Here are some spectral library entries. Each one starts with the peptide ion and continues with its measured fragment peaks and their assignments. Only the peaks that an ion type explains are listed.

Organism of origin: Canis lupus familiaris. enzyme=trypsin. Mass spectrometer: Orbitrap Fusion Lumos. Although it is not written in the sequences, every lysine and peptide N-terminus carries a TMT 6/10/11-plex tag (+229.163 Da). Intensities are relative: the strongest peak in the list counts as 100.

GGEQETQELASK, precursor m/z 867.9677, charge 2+
230.170 : 82.9 intact tag
287.192 : 15.8 b1
316.220 : 14.4 a2
376.276 : 43.6 y1
445.261 : 32.8 a3
463.309 : 47.8 y2
473.256 : 43.7 b3
534.346 : 52.4 y3
647.431 : 31.3 y4
730.358 : 55.1 b5
776.471 : 24.4 y5
931.473 : 22.4 a7
959.469 : 17.0 b7
1088.507 : 100.0 b8
1201.597 : 60.8 b9
1272.631 : 34.9 b10
1359.664 : 19.2 b11
Certainty: 0.99

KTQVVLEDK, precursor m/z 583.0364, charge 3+
230.170 : 89.3 intact tag
294.218 : 12.9 b1²⁺
344.741 : 14.3 b2²⁺
376.276 : 91.1 y1
491.302 : 31.4 y2
620.346 : 42.3 y3
628.904 : 13.7 b7²⁺
733.430 : 65.9 y4
788.539 : 30.0 a3
816.535 : 97.4 b3
832.499 : 42.6 y5
887.609 : 58.3 a4
915.603 : 100.0 b4
931.570 : 13.3 y6
986.677 : 26.2 a5
1014.672 : 90.6 b5
1127.756 : 26.2 b6
1160.679 : 12.2 y8
1371.824 : 19.8 b8
Certainty: 0.99

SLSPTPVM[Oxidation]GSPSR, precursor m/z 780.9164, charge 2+
175.119 : 30.2 y1
230.170 : 100.0 intact tag
245.124 : 16.7 y2-NH3
289.206 : 19.9 a1
317.202 : 62.0 b1
342.177 : 39.5 y3-NH3
359.203 : 24.1 y3
402.291 : 24.8 a2
429.207 : 18.2 y4-NH3
430.286 : 83.2 b2
489.325 : 19.8 a3
499.311 : 15.6 b3-H2O
503.259 : 23.0 y5
517.319 : 74.2 b3
715.422 : 41.0 b5
748.918 : 53.1 precursor-CH4SO²⁺
883.546 : 31.0 a7
911.539 : 16.8 b7
980.517 : 39.8 y10-CH4SO
1067.549 : 21.8 y11-CH4SO
Certainty: 0.99